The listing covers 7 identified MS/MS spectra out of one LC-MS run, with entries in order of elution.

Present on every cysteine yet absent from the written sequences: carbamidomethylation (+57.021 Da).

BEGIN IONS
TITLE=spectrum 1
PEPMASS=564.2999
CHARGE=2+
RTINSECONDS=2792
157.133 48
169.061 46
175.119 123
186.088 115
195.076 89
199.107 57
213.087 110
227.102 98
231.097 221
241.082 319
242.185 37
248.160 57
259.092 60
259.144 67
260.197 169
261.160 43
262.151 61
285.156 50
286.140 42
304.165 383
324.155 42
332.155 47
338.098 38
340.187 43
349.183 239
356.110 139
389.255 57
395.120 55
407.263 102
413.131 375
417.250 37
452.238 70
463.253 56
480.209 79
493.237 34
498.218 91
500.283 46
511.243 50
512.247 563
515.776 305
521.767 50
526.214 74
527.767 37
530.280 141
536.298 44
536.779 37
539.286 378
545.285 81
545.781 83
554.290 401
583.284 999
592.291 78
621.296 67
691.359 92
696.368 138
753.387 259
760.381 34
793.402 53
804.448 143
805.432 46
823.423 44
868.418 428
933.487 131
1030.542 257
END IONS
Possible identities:
* PPELVEQSTK, 0.90
Theoretical neutral mass: 1126.5870 Da
Bond coverage: 8 of 9
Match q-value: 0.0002
Specificity: one end was not made by the enzyme
Order not shown by the fragments: T9-K10
Ions assigned:
248.160: y2
324.155: b3
463.253: y4
515.776: y9++
536.298: b5
592.291: y5
691.359: y6
793.402: b7
804.448: y7
933.487: y8
1030.542: y9

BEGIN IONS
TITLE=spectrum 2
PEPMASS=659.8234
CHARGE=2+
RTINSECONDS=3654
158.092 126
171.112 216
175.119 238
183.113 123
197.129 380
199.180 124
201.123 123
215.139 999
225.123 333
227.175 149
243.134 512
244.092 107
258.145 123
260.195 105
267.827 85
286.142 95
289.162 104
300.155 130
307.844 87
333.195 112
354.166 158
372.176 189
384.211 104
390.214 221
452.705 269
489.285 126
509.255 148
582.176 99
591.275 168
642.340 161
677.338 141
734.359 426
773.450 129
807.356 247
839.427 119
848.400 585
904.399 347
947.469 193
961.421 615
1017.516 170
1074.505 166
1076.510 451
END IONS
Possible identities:
* EIEVNGPQYNR, 0.99
Theoretical neutral mass: 1317.6313 Da
Bond coverage: 7 of 10
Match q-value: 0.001
Specificity: one end was not made by the enzyme
Order not shown by the fragments: E1-I2, P7-Y9
Ions assigned:
158.092: y1-NH3
175.119: y1
215.139: a2
225.123: b2-H2O
243.134: b2
289.162: y2
354.166: b3-H2O
372.176: b3
677.338: y5
734.359: y6
848.400: y7
947.469: y8
1076.510: y9

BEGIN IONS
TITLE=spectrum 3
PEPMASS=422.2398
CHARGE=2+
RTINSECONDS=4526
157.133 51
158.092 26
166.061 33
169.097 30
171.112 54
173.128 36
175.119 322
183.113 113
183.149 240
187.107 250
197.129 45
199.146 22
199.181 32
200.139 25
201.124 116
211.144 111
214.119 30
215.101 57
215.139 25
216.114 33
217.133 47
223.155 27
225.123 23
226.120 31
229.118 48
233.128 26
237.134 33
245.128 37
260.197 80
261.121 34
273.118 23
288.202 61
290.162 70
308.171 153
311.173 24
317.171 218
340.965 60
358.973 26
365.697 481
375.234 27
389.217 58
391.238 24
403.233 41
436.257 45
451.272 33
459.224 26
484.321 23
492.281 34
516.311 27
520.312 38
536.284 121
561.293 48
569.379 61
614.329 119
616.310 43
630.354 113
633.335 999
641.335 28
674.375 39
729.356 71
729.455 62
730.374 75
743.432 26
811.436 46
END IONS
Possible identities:
* LPPFVDR, 0.98
Theoretical neutral mass: 842.4650 Da
Bond coverage: 5 of 6
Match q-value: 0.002
Specificity: one end was not made by the enzyme
Order not shown by the fragments: V5-D6
Ions assigned:
158.092: y1-NH3
175.119: y1
183.149: a2
187.107: internal VD-CO
211.144: b2
215.101: internal VD
217.133: internal PF-CO
245.128: internal PF
273.118: y2-NH3
317.171: y5++
365.697: y6++
389.217: y3
459.224: internal PFVD
536.284: y4
616.310: y5-NH3
633.335: y5

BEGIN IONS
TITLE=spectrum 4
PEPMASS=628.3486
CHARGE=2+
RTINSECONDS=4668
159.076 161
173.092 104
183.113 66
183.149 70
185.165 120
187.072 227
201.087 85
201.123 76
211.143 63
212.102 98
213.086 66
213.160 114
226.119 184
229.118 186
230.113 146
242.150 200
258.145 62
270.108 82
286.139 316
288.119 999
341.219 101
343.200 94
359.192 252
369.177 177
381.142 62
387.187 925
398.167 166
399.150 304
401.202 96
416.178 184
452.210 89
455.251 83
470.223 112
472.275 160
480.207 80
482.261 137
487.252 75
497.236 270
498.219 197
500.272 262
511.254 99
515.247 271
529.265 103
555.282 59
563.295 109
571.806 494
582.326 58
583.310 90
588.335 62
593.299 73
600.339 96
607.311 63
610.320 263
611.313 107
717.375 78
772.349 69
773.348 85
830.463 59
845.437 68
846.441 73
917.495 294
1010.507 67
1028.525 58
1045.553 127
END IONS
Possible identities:
* IPQSLEVENVK, 0.99
Theoretical neutral mass: 1254.6820 Da
Bond coverage: 7 of 10
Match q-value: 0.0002
Specificity: one end was not made by the enzyme
Order not shown by the fragments: V7-N9, V10-K11
Ions assigned:
183.149: a2
211.143: b2
343.200: y3-NH3
359.192: y6++
563.295: y10-NH3++
571.806: y10++
588.335: y5
717.375: y6
830.463: y7
917.495: y8
1010.507: b9
1028.525: y9-NH3
1045.553: y9

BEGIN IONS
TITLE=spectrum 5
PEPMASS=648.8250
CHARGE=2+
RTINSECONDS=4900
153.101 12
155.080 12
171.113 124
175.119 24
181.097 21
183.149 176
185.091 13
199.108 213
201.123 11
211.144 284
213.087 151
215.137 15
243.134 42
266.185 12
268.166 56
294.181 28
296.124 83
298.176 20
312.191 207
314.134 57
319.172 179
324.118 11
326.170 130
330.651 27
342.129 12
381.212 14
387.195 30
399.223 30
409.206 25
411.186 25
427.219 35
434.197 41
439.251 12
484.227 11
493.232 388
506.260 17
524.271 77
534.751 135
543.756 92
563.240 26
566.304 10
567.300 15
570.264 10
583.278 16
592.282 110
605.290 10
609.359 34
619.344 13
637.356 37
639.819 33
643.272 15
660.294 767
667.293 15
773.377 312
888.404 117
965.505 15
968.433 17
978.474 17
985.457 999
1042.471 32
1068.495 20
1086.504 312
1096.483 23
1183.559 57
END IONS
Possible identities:
* LPTPDIPEDSGR, 0.99
Theoretical neutral mass: 1295.6357 Da
Bond coverage: 10 of 11
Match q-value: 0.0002
Specificity: one end was not made by the enzyme
Order not shown by the fragments: S10-G11
Ions assigned:
171.113: internal PT-CO
175.119: y1
181.097: internal PT-H2O
183.149: a2
185.091: internal PD-CO
199.108: internal PT
211.144: b2
213.087: internal PD
294.181: b3-H2O
296.124: internal TPD-H2O
312.191: b3
314.134: internal TPD
319.172: y3
324.118: internal PED-H2O
326.170: internal PDI
330.651: y6++
342.129: internal PED
387.195: y7++
411.186: internal PTPD
427.219: internal TPDI
434.197: y4
484.227: y9-H2O++
493.232: y9++
506.260: b5-H2O
524.271: b5
534.751: y10-H2O++
543.756: y10++
563.240: y5
583.278: y11-H2O++
592.282: y11++
609.359: a6
619.344: b6-H2O
637.356: b6
639.819: precursor-H2O++
643.272: y6-NH3
660.294: y6
667.293: internal PDIPED
773.377: y7
888.404: y8
968.433: y9-NH3
978.474: b9
985.457: y9
1068.495: y10-H2O
1086.504: y10
1183.559: y11

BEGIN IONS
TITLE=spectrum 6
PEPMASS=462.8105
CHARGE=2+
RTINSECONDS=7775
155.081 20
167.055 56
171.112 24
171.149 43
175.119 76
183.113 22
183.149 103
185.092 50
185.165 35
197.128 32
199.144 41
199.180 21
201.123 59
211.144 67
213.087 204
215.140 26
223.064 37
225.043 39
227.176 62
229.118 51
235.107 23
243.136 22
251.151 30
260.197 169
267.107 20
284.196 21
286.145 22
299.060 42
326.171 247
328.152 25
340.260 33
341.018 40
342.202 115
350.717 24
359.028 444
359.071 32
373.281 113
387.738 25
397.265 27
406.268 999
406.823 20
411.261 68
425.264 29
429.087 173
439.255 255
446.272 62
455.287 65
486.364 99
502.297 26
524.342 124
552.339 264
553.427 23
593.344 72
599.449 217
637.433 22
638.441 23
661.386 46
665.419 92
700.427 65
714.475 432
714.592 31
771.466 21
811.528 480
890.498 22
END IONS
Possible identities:
* LPDLLILK, 0.99
Theoretical neutral mass: 923.6056 Da
Bond coverage: 6 of 7
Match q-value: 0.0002
Specificity: one end was not made by the enzyme
Order not shown by the fragments: L7-K8
Ions assigned:
183.149: a2
185.092: internal PD-CO
199.180: internal LL-CO
201.123: internal DL-CO
211.144: b2
213.087: internal PD
227.176: internal LL
229.118: internal DL
260.197: y2
326.171: b3
340.260: internal LLI
342.202: internal DLL
373.281: y3
397.265: y7-H2O++
406.268: y7++
411.261: a4
439.255: b4
455.287: internal DLLI
486.364: y4
524.342: a5
552.339: b5
599.449: y5
637.433: a6
665.419: b6
714.475: y6
811.528: y7

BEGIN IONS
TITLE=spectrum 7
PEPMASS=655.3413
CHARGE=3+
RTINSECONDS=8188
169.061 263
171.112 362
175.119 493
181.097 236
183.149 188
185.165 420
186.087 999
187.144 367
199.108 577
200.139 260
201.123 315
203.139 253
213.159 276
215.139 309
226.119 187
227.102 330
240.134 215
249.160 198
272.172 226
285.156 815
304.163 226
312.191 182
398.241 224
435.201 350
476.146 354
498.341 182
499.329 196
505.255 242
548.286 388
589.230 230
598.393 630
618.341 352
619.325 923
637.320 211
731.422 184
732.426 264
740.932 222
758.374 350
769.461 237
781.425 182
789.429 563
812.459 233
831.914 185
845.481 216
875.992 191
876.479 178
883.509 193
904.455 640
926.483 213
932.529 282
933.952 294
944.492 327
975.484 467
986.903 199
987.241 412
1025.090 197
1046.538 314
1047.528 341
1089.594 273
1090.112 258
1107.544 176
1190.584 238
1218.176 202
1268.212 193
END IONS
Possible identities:
* GQVIVGFAGSAADGLALMER with an M+2 precursor, 0.99
Theoretical neutral mass: 1961.0040 Da
Bond coverage: 13 of 19
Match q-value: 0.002
Order not shown by the fragments: G1-Q2, V5-A8, G9-S10, G14-L15
Ions assigned:
169.061: b2-NH3
175.119: y1
186.087: b2
285.156: b3
304.163: y2
398.241: b4
435.201: y3
548.286: y4
619.325: y5
789.429: y7
904.455: y8
944.492: y19-NH3++
975.484: y9
1046.538: y10
1190.584: y12

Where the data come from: Derived from Aquifex aeolicus. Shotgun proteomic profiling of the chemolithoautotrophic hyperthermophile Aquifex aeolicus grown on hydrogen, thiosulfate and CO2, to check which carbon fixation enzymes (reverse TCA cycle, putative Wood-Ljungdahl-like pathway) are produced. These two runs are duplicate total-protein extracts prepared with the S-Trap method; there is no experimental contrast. Conditions of this sample: strain: VF5; material: cells; medium: SME mineral medium with thiosulfate under H2/CO2; time: late exponential phase; extract: total protein extract (5% SDS), S-Trap digestion. The digesting enzyme was trypsin. Recorded with HCD fragmentation (instrument: Q Exactive).